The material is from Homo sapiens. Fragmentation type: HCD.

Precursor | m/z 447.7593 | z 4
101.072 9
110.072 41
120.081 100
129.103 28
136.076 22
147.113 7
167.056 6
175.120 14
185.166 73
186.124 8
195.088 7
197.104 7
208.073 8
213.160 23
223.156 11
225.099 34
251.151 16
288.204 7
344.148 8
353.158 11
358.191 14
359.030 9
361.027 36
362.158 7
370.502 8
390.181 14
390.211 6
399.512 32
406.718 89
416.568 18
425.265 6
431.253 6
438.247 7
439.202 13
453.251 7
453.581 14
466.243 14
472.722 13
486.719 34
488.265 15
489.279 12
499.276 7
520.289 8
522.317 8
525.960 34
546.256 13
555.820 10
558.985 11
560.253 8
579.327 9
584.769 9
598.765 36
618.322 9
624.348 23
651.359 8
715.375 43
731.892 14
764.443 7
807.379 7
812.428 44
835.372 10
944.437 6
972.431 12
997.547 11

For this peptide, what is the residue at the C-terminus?
Arginine (R)

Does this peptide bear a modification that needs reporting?
No, none.

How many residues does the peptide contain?
The peptide is 16 residues long.

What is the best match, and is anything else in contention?
IVLSQHLGKPPEVTNR
Conf.: 0.99

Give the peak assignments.
101.072 -> imm Q, 110.072 -> imm H, 175.120 -> y(1), 185.166 -> a(2), 186.124 -> int GK, 213.160 -> b(2), 223.156 -> int HL-CO, 251.151 -> int HL, 353.158 -> int SQH, 358.191 -> y(6)++, 390.211 -> y(3), 406.718 -> y(7)++, 416.568 -> y(11)+++, 466.243 -> int LSQH, 488.265 -> y(13)+++, 489.279 -> y(4), 499.276 -> y(9)++, 525.960 -> y(14)+++, 555.820 -> y(10)++, 558.985 -> y(15)+++, 618.322 -> y(5), 624.348 -> y(11)++, 715.375 -> y(6), 731.892 -> y(13)++, 812.428 -> y(7), 997.547 -> y(9)

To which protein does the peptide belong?
Coatomer subunit epsilon (COPE, O14579), residues 257 to 272.

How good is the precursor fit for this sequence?
The theoretical value, m/z 447.7586, yields a relative error of +1.5 ppm.